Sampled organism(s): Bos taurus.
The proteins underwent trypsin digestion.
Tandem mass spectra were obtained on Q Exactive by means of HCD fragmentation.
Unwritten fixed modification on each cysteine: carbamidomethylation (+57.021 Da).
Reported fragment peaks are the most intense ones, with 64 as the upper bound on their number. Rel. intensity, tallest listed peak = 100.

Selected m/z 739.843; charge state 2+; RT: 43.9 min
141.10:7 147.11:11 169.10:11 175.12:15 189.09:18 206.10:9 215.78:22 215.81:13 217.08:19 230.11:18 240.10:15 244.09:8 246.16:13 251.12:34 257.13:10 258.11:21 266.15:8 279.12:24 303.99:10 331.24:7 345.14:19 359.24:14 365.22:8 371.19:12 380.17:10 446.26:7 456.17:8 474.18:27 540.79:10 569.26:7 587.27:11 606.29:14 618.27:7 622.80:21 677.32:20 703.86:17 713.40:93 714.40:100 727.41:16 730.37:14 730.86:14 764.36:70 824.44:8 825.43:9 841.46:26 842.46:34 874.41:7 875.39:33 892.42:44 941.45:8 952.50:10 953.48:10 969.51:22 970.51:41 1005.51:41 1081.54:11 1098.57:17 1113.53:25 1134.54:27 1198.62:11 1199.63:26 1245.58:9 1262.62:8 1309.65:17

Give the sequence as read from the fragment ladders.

The precursor at m/z 739.843 with charge 2+ has a neutral mass of 1477.671 Da.

Reading from the C-terminal end, the y series starts at water plus a proton (19.018):
y1 147.11: +128.09 = K
y3 331.24: +184.13 = possibly A + L/I
y4 446.26: +115.02 = D
y5 606.29: +160.03 = C(+57.02)
y6 677.32: +71.03 = A
y7 764.36: +87.04 = S
y8 892.42: +128.06 = Q
y9 1005.51: +113.09 = L/I
y10 1134.54: +129.03 = E
y11 1262.62: +128.08 = Q
Difference between MH+ and the last y ion: 216.06 = possibly D + T, or E + S

b-ion ladder, read starting at the N-terminus, from a single proton (1.007):
b2 217.08: +216.07 = possibly D + T, or E + S
b3 345.14: +128.06 = Q
b4 474.18: +129.04 = E
b5 587.27: +113.09 = L/I

Combined: [216.07 Da]QELQSACD[184.13 Da]K. These steps give only the mass of each gap. Leu and Ile weigh the same, so both are written L.

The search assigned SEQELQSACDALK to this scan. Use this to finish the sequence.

The gap of 216.07 is SE, calculated 216.075.
The gap of 184.13 is AL, calculated 184.121.
Peptide mass: 1477.672 Da (calculated).

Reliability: 99%
Fragment assignments: 147.11 y1, 189.09 a2, 217.08 b2, 331.24 y3, 345.14 b3, 371.19 internal QEL, 446.26 y4, 456.17 b4-H2O, 474.18 b4, 569.26 b5-H2O, 587.27 b5, 606.29 y5, 622.80 y11-H2O^2+, 677.32 y6, 764.36 y7, 874.41 y8-H2O, 875.39 y8-NH3, 892.42 y8, 1005.51 y9, 1134.54 y10, 1245.58 y11-NH3, 1262.62 y11
Probable co-eluting peptide: MFTQQQPQELAR (2+), giving 175.12 y1, 246.16 y2, 279.12 b2, 359.24 y3, 713.40 y6, 841.46 y7, 969.51 y8, 1198.62 y10